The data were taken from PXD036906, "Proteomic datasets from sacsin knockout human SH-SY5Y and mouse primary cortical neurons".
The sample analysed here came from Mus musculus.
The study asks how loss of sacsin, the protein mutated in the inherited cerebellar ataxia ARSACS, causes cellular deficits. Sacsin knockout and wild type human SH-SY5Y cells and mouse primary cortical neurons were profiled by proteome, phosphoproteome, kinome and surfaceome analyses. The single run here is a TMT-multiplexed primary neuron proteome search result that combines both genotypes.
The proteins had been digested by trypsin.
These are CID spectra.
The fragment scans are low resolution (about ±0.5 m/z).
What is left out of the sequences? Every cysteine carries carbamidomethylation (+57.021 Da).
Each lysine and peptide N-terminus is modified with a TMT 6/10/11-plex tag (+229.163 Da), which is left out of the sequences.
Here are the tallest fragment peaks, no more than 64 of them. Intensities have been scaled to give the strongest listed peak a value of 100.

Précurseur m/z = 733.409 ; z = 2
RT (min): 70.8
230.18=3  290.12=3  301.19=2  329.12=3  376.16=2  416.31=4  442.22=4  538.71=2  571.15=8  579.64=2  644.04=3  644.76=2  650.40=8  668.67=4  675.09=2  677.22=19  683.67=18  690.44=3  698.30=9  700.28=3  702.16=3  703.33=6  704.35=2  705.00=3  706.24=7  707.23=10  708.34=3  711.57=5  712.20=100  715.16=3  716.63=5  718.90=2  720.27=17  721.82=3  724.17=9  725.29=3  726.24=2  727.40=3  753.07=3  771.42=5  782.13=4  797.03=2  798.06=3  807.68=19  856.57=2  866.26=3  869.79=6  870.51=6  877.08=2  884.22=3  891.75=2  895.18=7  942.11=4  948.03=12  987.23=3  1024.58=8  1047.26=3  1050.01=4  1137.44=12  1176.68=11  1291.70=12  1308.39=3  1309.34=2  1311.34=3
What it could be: {"VIEISIYEDR": 0.99}
Molecular formula: C63[13C]4H109N14[15N]O21
Monoisotopic mass: 1464.8027 Da
Backbone bonds with an ion: 6 of 9
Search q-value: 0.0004
From protein: Golgin subfamily A member 7B (GOLGA7B, Q9D428)
Observed mass: 1464.803 Da
Stretches of unproven order: I4-S5, I6-E8
Annotation: y2+ 290.12 | a1+ 301.19 | b1+ 329.12 | b2+ 442.22 | b3+ 571.15 | y5-H2O+ 677.22 | parent-H2O++ 724.17 | b5+ 771.42 | y8+ 1024.58 | y9+ 1137.44 | b8+ 1176.68 | b9+ 1291.70